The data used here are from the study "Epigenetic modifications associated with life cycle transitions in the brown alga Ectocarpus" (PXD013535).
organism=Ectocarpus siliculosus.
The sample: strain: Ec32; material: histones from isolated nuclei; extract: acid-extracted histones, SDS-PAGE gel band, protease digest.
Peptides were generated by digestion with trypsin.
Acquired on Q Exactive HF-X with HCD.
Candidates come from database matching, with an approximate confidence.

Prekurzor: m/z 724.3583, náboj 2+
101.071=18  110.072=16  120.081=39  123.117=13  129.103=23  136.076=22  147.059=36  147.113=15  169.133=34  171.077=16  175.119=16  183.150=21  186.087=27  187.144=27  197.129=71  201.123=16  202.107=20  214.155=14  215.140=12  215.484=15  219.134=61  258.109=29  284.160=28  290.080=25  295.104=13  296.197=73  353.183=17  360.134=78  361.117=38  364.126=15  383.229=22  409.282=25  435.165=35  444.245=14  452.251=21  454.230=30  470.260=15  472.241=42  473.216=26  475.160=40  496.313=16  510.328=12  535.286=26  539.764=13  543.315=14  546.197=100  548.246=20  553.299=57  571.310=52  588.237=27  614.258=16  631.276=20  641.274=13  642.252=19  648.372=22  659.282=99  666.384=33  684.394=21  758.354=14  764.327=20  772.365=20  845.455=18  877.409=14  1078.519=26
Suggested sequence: TSSPVVIADC[+71.0371]GQIS
Confidence: less likely
Also possible: -
Observed mass: 1446.702 Da
What each peak is:
Imm-Q	101.071
b2-H2O	171.077
y2-H2O	201.123
y2	219.134
b3-H2O	258.109
int(SPV)	284.160
int(PVV)	296.197
int(C[+71.0371]GQ)	360.134
int(ADC[+71.0371])	361.117
int(SPVV)	383.229
int(PVVI)	409.282
a5	444.245
b5-H2O	454.230
b5	472.241
int(C[+71.0371]GQI)	473.216
int(DC[+71.0371]GQ)	475.160
a6	543.315
b6-H2O	553.299
b6	571.310
b7-H2O	666.384
b7	684.394
y7	764.327
y8	877.409